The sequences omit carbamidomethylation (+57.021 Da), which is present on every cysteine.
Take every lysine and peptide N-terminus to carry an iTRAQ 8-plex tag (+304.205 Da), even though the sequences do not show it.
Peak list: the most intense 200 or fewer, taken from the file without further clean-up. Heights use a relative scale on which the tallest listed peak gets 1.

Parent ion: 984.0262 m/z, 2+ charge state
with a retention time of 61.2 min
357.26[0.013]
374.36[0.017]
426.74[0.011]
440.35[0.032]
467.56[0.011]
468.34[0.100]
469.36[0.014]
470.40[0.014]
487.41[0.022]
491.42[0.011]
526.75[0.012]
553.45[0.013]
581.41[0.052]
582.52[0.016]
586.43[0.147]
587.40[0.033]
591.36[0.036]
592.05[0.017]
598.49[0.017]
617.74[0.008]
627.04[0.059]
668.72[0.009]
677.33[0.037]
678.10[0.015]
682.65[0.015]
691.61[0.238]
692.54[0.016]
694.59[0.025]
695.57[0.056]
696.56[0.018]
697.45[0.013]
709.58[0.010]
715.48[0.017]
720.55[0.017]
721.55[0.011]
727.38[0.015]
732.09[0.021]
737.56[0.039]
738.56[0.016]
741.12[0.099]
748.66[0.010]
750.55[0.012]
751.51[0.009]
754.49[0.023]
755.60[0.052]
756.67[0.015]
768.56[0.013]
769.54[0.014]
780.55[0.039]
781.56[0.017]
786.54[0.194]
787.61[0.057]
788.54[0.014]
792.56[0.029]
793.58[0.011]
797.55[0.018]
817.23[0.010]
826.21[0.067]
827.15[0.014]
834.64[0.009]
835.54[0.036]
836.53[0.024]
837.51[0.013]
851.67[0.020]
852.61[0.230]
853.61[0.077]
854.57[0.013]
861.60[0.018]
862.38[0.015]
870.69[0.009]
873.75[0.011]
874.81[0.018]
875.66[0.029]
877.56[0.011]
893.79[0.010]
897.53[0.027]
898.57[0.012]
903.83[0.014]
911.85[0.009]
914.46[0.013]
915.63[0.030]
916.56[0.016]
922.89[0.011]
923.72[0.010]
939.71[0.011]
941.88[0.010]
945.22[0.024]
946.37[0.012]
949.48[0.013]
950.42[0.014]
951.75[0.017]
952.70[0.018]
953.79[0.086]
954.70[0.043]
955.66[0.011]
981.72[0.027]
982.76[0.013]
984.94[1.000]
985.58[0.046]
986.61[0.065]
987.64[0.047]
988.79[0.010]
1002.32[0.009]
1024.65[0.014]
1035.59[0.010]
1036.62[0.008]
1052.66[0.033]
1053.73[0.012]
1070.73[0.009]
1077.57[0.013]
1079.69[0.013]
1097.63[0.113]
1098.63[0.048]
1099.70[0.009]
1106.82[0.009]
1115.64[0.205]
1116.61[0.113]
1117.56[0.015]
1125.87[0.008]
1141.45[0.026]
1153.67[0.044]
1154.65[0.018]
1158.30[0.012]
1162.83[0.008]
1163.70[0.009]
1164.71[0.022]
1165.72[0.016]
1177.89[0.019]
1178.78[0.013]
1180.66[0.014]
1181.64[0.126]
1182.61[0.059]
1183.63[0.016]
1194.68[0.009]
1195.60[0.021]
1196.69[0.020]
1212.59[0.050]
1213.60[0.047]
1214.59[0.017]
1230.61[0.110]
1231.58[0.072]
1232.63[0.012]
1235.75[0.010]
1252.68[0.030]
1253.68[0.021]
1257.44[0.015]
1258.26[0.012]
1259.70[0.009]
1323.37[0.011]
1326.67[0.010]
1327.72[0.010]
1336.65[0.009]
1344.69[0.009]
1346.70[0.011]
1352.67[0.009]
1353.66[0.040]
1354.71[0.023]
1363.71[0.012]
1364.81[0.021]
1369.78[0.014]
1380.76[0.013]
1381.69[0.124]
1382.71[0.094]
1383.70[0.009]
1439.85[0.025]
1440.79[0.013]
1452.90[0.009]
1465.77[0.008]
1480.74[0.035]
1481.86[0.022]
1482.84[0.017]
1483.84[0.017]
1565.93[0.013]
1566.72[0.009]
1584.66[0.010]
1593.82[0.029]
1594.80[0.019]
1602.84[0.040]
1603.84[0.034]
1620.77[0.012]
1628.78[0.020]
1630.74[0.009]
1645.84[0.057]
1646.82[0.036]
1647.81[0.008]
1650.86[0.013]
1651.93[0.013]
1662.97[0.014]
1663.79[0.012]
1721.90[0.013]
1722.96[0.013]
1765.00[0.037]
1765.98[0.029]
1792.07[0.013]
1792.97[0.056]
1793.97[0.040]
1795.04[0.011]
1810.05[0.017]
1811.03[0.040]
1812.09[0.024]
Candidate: YLRDEAEAEVLGAAR [99%]
PTMs: only the fixed ones | Calculated mass: 1966.0427 Da | Error: -2.4 ppm | Share of listed intensity explained: 48% | Bonds covered: 14 of 14 | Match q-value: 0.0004 | Measured neutral mass: 1966.038 Da | Order not shown by the fragments: none
Fragment matches:
691.61	b9++
852.61	b4
1115.64	y11
786.54	y8
586.43	y6
1181.64	b7
1381.69	b9
1116.61	y11 isotope
1230.61	y12
468.34	b1
741.12	b10++
1382.71	b9 isotope
853.61	b4 isotope
1231.58	y12 isotope
826.21	b12++
986.61	y10
627.04	b8++
1182.61	b7 isotope
787.61	y8 isotope
1792.97	b14
581.41	b2
987.64	y10 isotope
1153.67	a7
1793.97	b14 isotope
737.56	b3
1765.00	a14
835.54	b4-NH3
591.36	b7++
1480.74	b10
1052.66	b6
587.40	y6 isotope
440.35	a1
1252.68	b8
915.63	y9
1593.82	b11
981.72	b5
836.53	b4-NH3 isotope
487.41	y5
1164.71	b7-NH3
1253.68	b8 isotope
1364.81	b9-NH3
1594.80	b11 isotope
720.55	b3-NH3
715.48	y7
374.36	y4
916.56	y9 isotope
1165.72	b7-NH3 isotope
582.52	b2 isotope
738.56	b3 isotope
1024.65	a6
553.45	a2
1651.93	b12 isotope
1722.96	b13 isotope
768.56	y8-H2O
1650.86	b12
982.76	b5 isotope
357.26	y4-NH3
1721.90	b13
1053.73	b6 isotope
1363.71	b9-H2O
709.58	a3
1235.75	b8-NH3
1035.59	b6-NH3
1163.70	b7-H2O

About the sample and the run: The biological material was derived from Rattus rattus. Sample conditions: material: INS-1E insulinoma cells; strain: INS-1E. enzyme=trypsin. Tandem mass spectra were obtained on LTQ Orbitrap Velos by means of CID fragmentation. The fragment scans are low resolution (about ±0.5 m/z).